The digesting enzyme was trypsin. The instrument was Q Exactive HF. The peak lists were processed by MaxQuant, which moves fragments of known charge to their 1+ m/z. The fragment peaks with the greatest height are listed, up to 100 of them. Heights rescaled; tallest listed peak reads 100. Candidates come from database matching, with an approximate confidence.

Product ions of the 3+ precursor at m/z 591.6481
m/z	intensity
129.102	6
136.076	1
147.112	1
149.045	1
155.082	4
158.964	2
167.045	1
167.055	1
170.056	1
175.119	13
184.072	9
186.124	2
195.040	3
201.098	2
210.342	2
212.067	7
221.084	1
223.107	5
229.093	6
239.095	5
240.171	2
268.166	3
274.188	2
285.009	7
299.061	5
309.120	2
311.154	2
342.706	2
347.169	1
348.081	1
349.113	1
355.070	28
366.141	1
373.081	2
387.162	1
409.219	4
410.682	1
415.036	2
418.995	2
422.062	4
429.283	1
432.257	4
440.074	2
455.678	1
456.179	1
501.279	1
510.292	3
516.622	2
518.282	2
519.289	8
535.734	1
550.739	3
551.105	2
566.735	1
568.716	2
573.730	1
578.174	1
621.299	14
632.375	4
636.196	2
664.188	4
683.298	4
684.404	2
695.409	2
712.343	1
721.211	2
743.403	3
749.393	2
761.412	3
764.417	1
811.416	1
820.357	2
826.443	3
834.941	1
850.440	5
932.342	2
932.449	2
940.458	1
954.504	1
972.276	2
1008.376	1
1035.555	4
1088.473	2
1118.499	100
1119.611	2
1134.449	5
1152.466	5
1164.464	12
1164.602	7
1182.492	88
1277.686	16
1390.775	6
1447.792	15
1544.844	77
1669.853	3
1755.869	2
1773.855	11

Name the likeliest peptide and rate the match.
NNPGILEGKTKPDYAR (0.99)

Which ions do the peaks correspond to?
175.119 y1; 409.219 y3; 621.299 y5; 311.154 y5(2+); 749.393 y6; 850.440 y7; 1035.555 y9; 518.282 y9(2+); 1164.602 y10; 1277.686 y11; 1390.775 y12; 1447.792 y13; 1544.844 y14; 229.093 b2; 764.417 y14-NH3(2+); 212.067 b2-NH3; 309.120 b3-NH3; 366.141 b4-NH3; 201.098 a2; 268.166 int(PGI); 510.292 int(PGILE); 136.076 imm(Y)

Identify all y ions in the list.
y1, y3, y5, y6, y7, y9, y10, y11, y12, y13 and y14.

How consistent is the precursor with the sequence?
The calculated value is m/z 591.6478, and the resulting error is +0.4 ppm.